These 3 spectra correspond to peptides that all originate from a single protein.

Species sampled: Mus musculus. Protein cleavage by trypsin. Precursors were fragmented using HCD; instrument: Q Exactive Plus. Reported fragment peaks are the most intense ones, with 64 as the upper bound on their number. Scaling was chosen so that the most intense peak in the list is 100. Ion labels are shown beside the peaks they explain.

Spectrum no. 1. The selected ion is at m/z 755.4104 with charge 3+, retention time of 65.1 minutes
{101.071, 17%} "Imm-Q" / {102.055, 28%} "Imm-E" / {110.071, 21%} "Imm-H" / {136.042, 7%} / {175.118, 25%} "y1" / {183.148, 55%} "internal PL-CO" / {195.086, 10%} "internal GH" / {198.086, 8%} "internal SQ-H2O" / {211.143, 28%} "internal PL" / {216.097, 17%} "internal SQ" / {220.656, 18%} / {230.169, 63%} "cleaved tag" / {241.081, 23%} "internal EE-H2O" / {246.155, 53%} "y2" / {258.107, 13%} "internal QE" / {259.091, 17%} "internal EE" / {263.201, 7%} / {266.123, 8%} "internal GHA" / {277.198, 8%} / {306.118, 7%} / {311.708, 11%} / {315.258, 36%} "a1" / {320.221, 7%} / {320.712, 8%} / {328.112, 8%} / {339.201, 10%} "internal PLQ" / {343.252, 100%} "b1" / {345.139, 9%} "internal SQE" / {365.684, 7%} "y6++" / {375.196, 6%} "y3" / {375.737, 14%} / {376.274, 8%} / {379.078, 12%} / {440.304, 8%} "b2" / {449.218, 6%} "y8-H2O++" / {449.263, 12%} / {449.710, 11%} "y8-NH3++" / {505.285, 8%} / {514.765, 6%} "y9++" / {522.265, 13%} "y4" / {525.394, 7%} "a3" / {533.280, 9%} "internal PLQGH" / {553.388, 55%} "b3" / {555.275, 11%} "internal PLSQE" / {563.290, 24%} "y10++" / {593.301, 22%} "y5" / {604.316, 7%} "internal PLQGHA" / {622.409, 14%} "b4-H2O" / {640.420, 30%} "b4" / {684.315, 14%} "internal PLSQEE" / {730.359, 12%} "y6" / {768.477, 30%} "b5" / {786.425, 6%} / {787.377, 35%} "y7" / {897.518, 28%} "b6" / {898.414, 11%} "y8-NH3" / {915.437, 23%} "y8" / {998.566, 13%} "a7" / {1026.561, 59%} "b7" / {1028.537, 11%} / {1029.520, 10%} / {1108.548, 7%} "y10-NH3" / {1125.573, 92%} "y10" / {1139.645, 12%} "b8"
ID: (tmt)-IPLSQEEIPLQGHAFEAR, probability 0.99

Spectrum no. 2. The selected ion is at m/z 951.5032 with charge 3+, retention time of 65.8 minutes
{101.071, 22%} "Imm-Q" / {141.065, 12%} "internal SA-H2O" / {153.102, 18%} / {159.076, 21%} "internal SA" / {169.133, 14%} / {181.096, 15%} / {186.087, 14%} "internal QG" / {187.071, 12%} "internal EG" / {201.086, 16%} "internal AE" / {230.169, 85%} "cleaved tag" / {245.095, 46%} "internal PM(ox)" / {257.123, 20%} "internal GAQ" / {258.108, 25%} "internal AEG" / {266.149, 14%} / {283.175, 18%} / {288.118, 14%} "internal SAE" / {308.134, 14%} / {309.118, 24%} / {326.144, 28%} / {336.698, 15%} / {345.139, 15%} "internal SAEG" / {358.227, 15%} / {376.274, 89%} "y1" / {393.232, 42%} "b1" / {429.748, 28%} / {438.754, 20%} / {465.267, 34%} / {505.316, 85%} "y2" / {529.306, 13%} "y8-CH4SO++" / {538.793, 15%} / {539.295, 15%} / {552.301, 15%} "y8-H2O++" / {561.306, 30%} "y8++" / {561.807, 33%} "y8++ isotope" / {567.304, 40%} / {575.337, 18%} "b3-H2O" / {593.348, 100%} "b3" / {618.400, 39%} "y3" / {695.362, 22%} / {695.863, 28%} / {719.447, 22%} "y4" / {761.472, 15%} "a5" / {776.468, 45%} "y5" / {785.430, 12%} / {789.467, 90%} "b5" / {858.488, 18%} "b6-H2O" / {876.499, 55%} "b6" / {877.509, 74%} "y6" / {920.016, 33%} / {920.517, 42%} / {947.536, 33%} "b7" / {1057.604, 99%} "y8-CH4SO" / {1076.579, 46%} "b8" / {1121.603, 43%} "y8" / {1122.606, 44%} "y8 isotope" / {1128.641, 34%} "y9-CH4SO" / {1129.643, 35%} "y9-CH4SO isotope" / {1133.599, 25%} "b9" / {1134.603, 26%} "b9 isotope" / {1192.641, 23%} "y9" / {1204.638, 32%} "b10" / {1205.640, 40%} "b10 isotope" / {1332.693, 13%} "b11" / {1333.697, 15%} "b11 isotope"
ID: (tmt)-YLSPVSAEGAQGGTIAPM(ox)TGTIEK(tmt), probability 0.99

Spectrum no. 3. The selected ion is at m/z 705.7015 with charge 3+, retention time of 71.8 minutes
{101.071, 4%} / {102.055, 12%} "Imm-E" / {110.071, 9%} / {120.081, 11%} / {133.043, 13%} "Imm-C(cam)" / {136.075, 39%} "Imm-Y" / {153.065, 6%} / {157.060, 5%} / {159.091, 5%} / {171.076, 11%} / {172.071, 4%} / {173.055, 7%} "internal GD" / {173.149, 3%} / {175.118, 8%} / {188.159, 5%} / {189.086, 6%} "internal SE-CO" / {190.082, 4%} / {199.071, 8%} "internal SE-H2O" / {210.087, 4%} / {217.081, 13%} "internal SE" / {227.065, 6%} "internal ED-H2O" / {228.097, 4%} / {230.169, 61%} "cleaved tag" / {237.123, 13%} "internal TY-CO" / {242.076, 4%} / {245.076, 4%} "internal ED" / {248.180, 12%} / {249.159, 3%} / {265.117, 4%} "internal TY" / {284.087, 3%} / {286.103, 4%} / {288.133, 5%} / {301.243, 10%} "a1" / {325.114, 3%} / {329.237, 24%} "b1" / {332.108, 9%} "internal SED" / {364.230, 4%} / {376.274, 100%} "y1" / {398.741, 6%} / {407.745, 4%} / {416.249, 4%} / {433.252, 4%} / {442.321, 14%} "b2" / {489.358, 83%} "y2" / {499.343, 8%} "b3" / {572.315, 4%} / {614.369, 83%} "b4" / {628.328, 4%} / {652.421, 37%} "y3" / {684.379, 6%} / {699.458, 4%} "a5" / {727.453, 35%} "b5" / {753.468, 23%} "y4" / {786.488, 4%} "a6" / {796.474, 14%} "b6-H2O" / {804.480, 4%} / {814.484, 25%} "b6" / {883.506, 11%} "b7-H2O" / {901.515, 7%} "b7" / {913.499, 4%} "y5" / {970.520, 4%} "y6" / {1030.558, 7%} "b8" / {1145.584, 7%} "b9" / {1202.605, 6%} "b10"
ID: (tmt)-VLGDLSSEDGC(cam)TYLK(tmt), probability 0.99

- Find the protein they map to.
  Methylcrotonoyl-CoA carboxylase subunit alpha, mitochondrial (Mccc1, Q99MR8).

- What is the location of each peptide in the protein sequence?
  IPLSQEEIPLQGHAFEAR (364-381), VLGDLSSEDGCTYLK (581-595), YLSPVSAEGAQGGTIAPMTGTIEK (632-655).

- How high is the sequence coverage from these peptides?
  57 of 717 amino acid residues (8%).